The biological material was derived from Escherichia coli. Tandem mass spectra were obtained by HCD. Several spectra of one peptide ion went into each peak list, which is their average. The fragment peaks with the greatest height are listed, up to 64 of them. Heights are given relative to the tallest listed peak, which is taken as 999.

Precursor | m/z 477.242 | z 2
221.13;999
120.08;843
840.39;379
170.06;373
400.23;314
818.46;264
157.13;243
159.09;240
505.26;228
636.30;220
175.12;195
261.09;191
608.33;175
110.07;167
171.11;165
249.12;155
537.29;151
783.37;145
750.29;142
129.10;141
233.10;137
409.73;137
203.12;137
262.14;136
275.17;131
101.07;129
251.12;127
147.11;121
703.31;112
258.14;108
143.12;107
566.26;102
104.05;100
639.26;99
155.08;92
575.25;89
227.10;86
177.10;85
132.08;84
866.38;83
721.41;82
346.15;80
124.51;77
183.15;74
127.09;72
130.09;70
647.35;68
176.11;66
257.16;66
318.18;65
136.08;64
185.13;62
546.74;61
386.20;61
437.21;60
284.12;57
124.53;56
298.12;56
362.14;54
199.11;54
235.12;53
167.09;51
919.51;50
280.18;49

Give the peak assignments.
147.11 (y1+ +K), 275.17 (y2+ +Q), 505.26 (y4+ +TE), 636.30 (y5+ +M), 783.37 (y6+ +F), 840.39 (y7+ +G), 171.11 (b2+ +LG), 318.18 (b3+ +F), 129.10 (y1-H2O+), 130.09 (y1-NH3+), 257.16 (y2-H2O+), 258.14 (y2-NH3+), 386.20 (y3-H2O+), 143.12 (a2+), 362.14 (internal-MTE), 101.07 (immonium Q), 104.05 (immonium M), 120.08 (immonium F)

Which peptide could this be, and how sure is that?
{"LGFMTEQK": "almost certain"}

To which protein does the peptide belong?
Protein nucleotidyltransferase SelO (selO, P77649), residues 333 to 340.

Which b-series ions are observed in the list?
b2 and b3.